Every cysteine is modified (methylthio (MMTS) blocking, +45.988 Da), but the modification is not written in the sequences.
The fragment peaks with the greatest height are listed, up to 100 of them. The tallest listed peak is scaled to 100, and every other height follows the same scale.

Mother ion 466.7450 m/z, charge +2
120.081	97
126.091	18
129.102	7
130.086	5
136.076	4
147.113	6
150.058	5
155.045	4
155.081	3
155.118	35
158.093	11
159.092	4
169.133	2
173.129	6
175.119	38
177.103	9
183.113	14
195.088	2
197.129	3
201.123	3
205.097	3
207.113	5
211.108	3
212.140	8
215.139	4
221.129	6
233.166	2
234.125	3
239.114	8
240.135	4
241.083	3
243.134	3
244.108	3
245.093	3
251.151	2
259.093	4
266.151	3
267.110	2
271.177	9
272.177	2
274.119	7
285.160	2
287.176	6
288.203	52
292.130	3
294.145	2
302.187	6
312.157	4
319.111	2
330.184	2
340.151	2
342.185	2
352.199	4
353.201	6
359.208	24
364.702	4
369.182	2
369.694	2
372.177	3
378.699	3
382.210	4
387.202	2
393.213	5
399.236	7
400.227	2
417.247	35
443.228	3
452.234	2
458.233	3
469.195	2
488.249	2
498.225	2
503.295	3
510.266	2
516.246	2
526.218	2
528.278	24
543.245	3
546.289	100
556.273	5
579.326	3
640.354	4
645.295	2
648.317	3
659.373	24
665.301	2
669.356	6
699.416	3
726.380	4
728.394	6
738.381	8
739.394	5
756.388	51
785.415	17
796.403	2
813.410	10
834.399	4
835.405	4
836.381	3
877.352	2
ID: GFS(-18.01)LEELR, good
PTMs: dehydration on S3 | Chemical formula: C42H65N11O13 | Calculated monoisotopic mass: 931.4763 Da | Explained intensity: 62% | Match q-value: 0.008 | Neutral mass: 931.475 Da
Marked peaks: immonium F (120.081); int S(-18.01)L-CO (155.118); y1-NH3 (158.093); y1 (175.119); a2 (177.103); int S(-18.01)L (183.113); b2 (205.097); int LE-CO (215.139); int EE-H2O (241.083); int LE (243.134); int EE (259.093); y2-NH3 (271.177); b3 (274.119); y2 (288.203); int S(-18.01)LE-H2O (294.145); int S(-18.01)LE (312.157); int FS(-18.01)L (330.184); a4 (359.208); y6 2+ (364.702); int LEE (372.177); b4 (387.202); y3-H2O (399.236); y3 (417.247); parent-NH3 2+ (458.233); a5 (488.249); b5 (516.246); y4-H2O (528.278); y4 (546.289); b6 (645.295); y5 (659.373); y6 (728.394)

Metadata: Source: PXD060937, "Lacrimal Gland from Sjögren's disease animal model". In terms of species, the sample is from Mus musculus. The proteins underwent trypsin digestion. Recorded with HCD fragmentation (instrument: Orbitrap Fusion ETD).